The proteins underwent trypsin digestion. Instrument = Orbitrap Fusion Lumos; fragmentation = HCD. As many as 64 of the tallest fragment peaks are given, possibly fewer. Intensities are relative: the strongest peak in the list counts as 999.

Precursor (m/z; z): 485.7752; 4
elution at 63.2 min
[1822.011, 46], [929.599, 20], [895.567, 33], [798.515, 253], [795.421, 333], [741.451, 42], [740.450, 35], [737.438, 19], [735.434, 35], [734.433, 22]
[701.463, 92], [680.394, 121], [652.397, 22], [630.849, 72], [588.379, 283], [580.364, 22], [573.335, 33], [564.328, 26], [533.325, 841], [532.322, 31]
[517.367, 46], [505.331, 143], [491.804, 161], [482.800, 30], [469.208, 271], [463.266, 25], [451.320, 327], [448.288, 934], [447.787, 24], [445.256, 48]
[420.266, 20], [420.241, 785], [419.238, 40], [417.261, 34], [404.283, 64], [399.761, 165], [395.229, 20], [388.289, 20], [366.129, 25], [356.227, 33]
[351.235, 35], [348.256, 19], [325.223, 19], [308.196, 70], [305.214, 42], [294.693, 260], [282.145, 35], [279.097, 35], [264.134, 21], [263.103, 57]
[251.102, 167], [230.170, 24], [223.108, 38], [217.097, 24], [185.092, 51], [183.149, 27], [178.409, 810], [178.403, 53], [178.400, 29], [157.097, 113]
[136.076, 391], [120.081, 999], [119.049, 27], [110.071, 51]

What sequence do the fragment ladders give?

For precursor m/z 485.7752 and charge 4+: neutral mass 1939.072 Da.

For the y series, read from the C-terminus and start from water plus a proton (19.018):
y1 451.320: +432.302 = K(+304.21)
y2 588.379: +137.059 = H
y3 701.463: +113.084 = L/I
y4 798.515: +97.052 = P
y5 895.567: +97.052 = P
From the last y ion to the whole peptide (MH+): 1044.51 = a stretch of undetermined residues

b-ion ladder, read starting at the N-terminus, from a single proton (1.007):
b1 420.241: +419.234 = D with the terminal +304.21
b2 533.325: +113.084 = L/I
b3 680.394: +147.069 = F
b4 795.421: +115.027 = D

Given the precursor mass, the b ion at 795.421 and the y ion at 895.567 break bonds that are 250.10 apart: a gap that fits S + Y (order open)

So far the sequence reads [TMTpro]-DLFD[250.10]PPLHK[TMTpro], with masses in place of the unread parts. Each L may be isoleucine.

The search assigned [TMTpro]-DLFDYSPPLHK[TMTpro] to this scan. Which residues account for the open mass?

Gap 250.10 -> YS (250.095)
Its calculated mass is 1939.070 Da, and the precursor gives 1939.072.

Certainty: 99%
Assignments:
- 110.071: imm(H)
- 120.081: imm(F)
- 136.076: imm(Y)
- 157.097: int SP-28
- 185.092: int SP
- 223.108: int YS-28
- 251.102: int YS
- 263.103: int FD
- 264.134: int SPP-18
- 279.097: int DY
- 282.145: int SPP
- 294.693: y2^2
- 305.214: cleaved tag
- 308.196: int PPL
- 351.235: y3^2
- 366.129: int DYS
- 395.229: int SPPL
- 399.761: y4^2
- 420.241: b1
- 445.256: int PPLH
- 448.288: y5^2
- 451.320: y1
- 482.800: y6-18^2
- 491.804: y6^2
- 505.331: a2
- 533.325: b2
- 564.328: y7-18^2
- 573.335: y7^2
- 588.379: y2
- 630.849: y8^2
- 652.397: a3
- 680.394: b3
- 701.463: y3
- 795.421: b4
- 798.515: y4
- 895.567: y5